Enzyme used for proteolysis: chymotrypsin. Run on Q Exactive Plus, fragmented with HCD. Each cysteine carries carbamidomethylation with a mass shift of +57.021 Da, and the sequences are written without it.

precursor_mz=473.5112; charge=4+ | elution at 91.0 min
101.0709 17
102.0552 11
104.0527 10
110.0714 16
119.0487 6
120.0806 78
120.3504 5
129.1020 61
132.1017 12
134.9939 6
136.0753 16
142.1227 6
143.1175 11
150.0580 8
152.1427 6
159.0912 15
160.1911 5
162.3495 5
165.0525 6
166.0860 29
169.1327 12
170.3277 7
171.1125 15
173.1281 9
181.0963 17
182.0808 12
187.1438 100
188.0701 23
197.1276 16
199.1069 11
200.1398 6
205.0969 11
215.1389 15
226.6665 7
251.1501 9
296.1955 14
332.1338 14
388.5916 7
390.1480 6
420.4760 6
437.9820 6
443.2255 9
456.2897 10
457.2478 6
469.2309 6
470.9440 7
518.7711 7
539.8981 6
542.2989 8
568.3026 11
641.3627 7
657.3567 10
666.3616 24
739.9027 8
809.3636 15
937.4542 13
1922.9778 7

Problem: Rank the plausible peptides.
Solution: TLPTFPVVVKIGHAHSGM [99%]

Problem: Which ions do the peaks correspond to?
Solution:
- 150.0580: y1
- 809.3636: y8
- 937.4542: y9
- 469.2309: y9^2
- 518.7711: y10^2
- 568.3026: y11^2
- 666.3616: y13^2
- 739.9027: y14^2
- 215.1389: b2
- 657.3567: b6
- 197.1276: b2-18
- 542.2989: b5-18
- 187.1438: a2
- 143.1175: int. IG-28
- 171.1125: int. IG
- 181.0963: int. PT-18
- 199.1069: int. PT
- 296.1955: int. PVV
- 443.2255: int. PTFP
- 641.3627: int. PTFPVV
- 104.0527: imm M
- 110.0714: imm H
- 120.0806: imm F

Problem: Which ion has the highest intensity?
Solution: The peak at m/z 187.1438 is assigned to a2, which represents the first 2 residues (TL), charge 1+, minus CO.

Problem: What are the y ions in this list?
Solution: y1, y8, y9, y10, y11, y13 and y14.